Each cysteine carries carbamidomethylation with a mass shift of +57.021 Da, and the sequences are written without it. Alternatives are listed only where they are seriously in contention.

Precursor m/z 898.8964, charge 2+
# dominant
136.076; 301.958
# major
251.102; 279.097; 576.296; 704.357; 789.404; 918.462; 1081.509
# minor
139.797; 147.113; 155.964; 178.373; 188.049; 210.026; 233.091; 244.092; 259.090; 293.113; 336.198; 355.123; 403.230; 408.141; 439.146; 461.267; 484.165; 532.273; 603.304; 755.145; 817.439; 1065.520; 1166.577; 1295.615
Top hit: EENEETM[+15.9949]TLTAEQQK
Chance of being right: 99%
Formula: C71H117N19O33S
Calculated monoisotopic mass: 1795.7782 Da
Mass error: +0.0 ppm
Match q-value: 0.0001
Assignments:
  147.113 y(1)
  259.090 b(2)
  355.123 b(3)-H2O
  403.230 y(3)
  484.165 b(4)-H2O
  532.273 y(4)
  603.304 y(5)
  704.357 y(6)
  817.439 y(7)
  1065.520 y(9)
  1166.577 y(10)
  1295.615 y(11)

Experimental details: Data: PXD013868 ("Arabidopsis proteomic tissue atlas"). Sample organism: Arabidopsis thaliana. The sample: strain: Columbia-0; genotype: wild type. Proteins were subjected to digestion with trypsin. The mass spectrometer used was Q Exactive HF, with HCD as the fragmentation method.